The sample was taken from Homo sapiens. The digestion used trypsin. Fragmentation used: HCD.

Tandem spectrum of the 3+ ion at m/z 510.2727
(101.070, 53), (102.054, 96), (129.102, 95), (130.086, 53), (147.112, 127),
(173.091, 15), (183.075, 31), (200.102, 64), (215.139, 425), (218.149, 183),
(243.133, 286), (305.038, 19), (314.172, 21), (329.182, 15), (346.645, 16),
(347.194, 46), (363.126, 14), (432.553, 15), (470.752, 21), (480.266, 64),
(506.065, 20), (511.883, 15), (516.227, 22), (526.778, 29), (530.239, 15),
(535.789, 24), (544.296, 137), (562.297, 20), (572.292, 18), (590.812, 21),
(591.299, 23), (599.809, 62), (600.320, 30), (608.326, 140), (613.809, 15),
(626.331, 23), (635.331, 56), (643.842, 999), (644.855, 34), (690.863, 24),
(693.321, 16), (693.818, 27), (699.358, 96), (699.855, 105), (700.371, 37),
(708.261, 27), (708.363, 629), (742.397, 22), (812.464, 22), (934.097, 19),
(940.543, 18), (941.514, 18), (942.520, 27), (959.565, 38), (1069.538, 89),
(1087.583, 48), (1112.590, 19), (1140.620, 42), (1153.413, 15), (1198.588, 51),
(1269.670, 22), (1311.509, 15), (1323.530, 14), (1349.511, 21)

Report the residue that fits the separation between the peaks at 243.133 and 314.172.
gap=71.039; residue=alanine (A); residue mass=71.037

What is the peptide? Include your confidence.
LEAQQGLRASQEAK
Confidence: 0.99
Other candidates: none

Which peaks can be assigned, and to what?
y1 +K 147.11
y2 +A 218.15
y3 +E 347.19
y9^2 480.27
y10 +Q 1087.58
y10^2 544.30
y11^2 +Q 608.33
y12^2 +A 643.84
y13^2 +E 708.36
b2 +LE 243.13
b3 +A 314.17
y1-H2O 129.10
y1-NH3 130.09
y3-H2O 329.18
y9-H2O 941.51
y11-NH3^2 599.81
y12-NH3^2 635.33
y13-H2O^2 699.36
y13-NH3^2 699.86
a2 215.14
internal-AQ 200.10
immonium Q 101.07
immonium E 102.05